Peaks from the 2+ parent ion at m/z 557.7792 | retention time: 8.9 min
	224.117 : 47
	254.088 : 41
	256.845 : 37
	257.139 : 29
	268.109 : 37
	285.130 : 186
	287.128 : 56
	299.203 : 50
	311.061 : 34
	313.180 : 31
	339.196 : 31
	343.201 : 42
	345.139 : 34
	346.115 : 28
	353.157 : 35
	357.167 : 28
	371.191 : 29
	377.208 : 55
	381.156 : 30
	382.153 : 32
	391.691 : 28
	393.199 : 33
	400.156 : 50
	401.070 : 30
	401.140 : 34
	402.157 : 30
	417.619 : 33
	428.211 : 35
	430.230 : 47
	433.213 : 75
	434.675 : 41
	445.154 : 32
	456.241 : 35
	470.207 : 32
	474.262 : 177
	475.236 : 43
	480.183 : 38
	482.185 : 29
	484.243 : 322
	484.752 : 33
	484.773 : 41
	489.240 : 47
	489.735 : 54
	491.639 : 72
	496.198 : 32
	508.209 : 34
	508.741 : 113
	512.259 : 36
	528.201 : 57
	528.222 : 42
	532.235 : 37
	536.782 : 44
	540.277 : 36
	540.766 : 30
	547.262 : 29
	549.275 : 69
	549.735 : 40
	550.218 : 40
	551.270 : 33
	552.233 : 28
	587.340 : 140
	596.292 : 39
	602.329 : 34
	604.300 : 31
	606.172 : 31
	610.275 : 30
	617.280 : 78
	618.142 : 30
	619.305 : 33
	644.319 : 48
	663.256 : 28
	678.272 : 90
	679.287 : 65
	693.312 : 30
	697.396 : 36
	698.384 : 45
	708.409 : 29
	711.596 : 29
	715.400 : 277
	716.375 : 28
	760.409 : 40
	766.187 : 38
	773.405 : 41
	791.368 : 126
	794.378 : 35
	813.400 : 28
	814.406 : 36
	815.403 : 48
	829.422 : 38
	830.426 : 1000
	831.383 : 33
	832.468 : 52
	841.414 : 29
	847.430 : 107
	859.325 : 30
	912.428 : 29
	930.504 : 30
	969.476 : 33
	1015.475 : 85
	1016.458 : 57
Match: FHDQIAVER
Conf.: near certain, 99%
Other contenders: none close
Modifications: none
Monoisotopic mass: 1113.5567 Da
Precursor mass error: -11.5 ppm
Cleavages seen: 5 of 8
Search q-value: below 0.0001
Measured neutral mass: 1113.544 Da
Residues the ladder does not order: A6-R9
Matched peaks:
- y(7), 830.426
- y(8)^2, 484.243
- y(6), 715.400
- b(2), 285.130
- y(4), 474.262
- y(5), 587.340
- y(2)-NH3, 287.128
- b(3), 400.156
- y(6)-NH3, 698.384
- y(8)-H2O^2, 475.236
- y(6)-H2O, 697.396
- b(7)-NH3, 794.378
- int(DQIA), 428.211
- int(QIA), 313.180
- a(2), 257.139
- y(7)-NH3, 813.400

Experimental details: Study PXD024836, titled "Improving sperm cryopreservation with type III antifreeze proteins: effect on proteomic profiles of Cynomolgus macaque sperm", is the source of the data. Experimental condition: organism: Macaca fascicularis; material: sperm. Protease for the digest: trypsin. Instrument for these spectra: timsTOF Pro.